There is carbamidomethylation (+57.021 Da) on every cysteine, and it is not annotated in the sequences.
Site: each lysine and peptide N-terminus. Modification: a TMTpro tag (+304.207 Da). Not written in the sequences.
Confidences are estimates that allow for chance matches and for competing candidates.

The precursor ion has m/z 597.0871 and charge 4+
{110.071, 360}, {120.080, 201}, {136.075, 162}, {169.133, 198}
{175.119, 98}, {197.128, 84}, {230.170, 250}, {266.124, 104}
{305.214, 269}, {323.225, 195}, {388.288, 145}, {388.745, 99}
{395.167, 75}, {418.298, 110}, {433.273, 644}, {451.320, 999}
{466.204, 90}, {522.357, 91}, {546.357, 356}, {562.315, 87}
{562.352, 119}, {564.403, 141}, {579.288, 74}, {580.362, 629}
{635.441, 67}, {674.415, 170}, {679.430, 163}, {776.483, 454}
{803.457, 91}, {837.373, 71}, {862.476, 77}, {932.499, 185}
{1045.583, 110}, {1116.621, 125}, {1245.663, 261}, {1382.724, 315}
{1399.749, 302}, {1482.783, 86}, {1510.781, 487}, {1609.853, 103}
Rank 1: QLQEELAEHQVPVEK (prob. 99%)
Mods: only the fixed ones
Chemical formula: C93[13C]14H175N23[15N]4O33
Precursor mass error: -0.2 ppm
Bonds covered: 14 of 14
Source protein: Microtubule-actin cross-linking factor 1, isoforms 1/2/3/4 (Macf1, Q9QXZ0)
Protein positions: 4008-4022
Protein's organism: Mus musculus
Neutral mass: 2384.319 Da
Peak annotations: 110.071 = H immonium; 169.133 = VP-28 internal; 197.128 = VP internal; 266.124 = HQ internal; 305.214 = whole tag; 388.745 = y4(2+); 395.167 = EHQ internal; 433.273 = b1; 451.320 = y1; 466.204 = AEHQ internal; 546.357 = b2; 562.352 = y2-18; 580.362 = y2; 674.415 = b3; 679.430 = y3; 776.483 = y4; 803.457 = b4; 932.499 = b5; 1045.583 = b6; 1116.621 = b7; 1245.663 = b8; 1382.724 = b9; 1482.783 = a10; 1510.781 = b10; 1609.853 = b11

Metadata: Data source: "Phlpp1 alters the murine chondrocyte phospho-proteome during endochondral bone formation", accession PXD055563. The sample was prepared from Mus musculus. Sample details: material: chondrocytes; extract: total protein (unenriched); fraction: 05. Protein cleavage by trypsin. Source instrument: Orbitrap Fusion Lumos.